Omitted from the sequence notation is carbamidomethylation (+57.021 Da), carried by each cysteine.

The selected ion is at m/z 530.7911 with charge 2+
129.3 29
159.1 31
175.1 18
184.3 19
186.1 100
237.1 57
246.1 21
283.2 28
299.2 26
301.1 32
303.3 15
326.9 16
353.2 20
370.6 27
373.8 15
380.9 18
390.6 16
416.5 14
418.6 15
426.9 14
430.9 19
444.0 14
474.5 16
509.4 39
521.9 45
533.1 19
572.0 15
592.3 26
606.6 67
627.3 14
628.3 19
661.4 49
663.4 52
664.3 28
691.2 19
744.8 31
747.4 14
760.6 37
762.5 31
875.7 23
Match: GQLVASTASAR - 0.99
Modified residues: none
Calculated monoisotopic mass: 1059.5673 Da
Backbone bonds with an ion: 6 of 10
Neutral mass: 1059.568 Da
Order not fixed by the main ion series: G1-Q2, S6-S9
Peak assignments:
175.1: y1
186.1: b2
246.1: y2
299.2: b3
521.9: p-18^2
592.3: y6
663.4: y7
664.3: y7 iso1
762.5: y8

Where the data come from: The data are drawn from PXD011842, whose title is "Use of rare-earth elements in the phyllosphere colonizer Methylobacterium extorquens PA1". The sample is from Methylorubrum extorquens PA1. Sample details: strain: PA1; material: bacterial cells; setting: in planta (Arabidopsis thaliana phyllosphere). enzyme=trypsin. The mass spectrometer used was Orbitrap Fusion, with HCD as the fragmentation method. Fragment masses are of low resolution, good to about 0.5 m/z.